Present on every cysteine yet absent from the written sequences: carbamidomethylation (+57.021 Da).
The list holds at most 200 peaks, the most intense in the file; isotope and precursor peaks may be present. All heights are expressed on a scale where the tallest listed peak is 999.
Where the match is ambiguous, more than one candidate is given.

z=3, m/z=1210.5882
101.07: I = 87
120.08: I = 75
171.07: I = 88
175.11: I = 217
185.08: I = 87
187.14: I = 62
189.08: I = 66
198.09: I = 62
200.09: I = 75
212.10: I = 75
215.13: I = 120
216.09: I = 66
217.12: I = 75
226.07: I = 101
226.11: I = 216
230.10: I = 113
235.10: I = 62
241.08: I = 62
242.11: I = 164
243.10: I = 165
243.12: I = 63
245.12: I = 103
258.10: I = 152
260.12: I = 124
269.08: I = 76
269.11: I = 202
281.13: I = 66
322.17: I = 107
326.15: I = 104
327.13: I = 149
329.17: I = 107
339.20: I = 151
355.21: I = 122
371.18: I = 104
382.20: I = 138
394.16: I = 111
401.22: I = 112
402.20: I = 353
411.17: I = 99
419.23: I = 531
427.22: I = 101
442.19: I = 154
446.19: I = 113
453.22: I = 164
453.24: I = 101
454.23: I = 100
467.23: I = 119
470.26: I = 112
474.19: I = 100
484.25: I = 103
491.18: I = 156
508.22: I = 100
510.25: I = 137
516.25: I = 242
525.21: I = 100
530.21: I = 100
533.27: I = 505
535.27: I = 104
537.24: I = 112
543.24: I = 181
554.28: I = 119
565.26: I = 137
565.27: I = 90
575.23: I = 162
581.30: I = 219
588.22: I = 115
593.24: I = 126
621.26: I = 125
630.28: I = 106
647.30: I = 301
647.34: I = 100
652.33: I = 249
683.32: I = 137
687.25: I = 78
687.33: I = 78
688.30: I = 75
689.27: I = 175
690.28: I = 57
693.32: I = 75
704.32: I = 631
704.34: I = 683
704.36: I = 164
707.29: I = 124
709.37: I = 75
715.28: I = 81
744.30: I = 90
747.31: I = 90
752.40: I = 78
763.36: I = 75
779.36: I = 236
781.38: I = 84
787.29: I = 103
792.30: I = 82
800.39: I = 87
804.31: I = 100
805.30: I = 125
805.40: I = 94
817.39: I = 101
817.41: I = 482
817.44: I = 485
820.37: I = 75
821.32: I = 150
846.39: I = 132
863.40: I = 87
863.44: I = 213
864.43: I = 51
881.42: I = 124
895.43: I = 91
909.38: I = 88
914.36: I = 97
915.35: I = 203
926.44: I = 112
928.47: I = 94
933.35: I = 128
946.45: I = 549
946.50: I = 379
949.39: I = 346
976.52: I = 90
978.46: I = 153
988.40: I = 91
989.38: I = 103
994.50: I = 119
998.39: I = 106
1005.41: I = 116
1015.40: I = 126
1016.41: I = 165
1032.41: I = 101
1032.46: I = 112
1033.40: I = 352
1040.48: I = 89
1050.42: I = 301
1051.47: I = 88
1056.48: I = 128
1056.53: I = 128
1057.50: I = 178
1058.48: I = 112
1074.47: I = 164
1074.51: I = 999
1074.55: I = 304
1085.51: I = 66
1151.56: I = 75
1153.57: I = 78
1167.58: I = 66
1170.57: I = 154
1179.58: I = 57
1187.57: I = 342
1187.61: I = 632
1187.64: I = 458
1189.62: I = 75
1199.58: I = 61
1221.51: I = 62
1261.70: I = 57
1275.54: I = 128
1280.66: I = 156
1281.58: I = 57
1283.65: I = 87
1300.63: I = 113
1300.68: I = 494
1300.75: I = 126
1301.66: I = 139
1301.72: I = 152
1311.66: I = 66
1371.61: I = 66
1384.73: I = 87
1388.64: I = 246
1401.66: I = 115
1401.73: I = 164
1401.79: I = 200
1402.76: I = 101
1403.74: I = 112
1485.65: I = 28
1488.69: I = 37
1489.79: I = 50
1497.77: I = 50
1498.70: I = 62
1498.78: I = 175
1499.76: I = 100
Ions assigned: 419.23 = y3 +PFR; 533.27 = y4 +N; 704.34 = y6 +GN; 817.41 = y7 +L; 946.45 = y8 +E; 1074.51 = y9 +Q; 1187.61 = y10 +I; 1300.68 = y11 +L; 1401.73 = y12 +T; 260.12 = b3 +TSA; 446.19 = b5 +AD; 593.24 = b6 +F; 707.29 = b7 +N; 821.32 = b8 +N; 949.39 = b9 +Q; 1050.42 = b10 +T; 1275.54 = b12 +PQ; 1388.64 = b13 +I; 402.20 = y3-NH3; 516.25 = y4-NH3; 800.39 = y7-NH3; 928.47 = y8-H2O; 1056.53 = y9-H2O; 1057.50 = y9-NH3; 1170.57 = y10-NH3; 1283.65 = y11-NH3; 1384.73 = y12-NH3; 1497.77 = y13-H2O; 1498.78 = y13-NH3; 242.11 = b3-H2O; 575.23 = b6-H2O; 689.27 = b7-H2O; 804.31 = b8-NH3; 1032.41 = b10-H2O; 1033.40 = b10-NH3; 1371.61 = b13-NH3; 1485.65 = b14-NH3; 339.20 = internal PQI; 453.24 = internal PQIN; 491.18 = internal DFNN; 581.30 = internal PQINQ; 652.33 = internal PQINQA; 120.08 = Imm-F
Match: TSAADFNNQTPQINQAQTLANTLIQELGNNPFR
Confidence in the match: 0.90
Alternatives: none
Modified residues: none | Chemical formula: C155H245N47O54 | Calculated mass: 3628.7870 Da | Precursor error: -12.2 ppm | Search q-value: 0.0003 | Neutral mass: 3628.743 Da

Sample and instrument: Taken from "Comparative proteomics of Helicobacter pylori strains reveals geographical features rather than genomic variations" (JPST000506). Recorded for this sample: organism: Helicobacter pylori. The digesting enzyme was trypsin.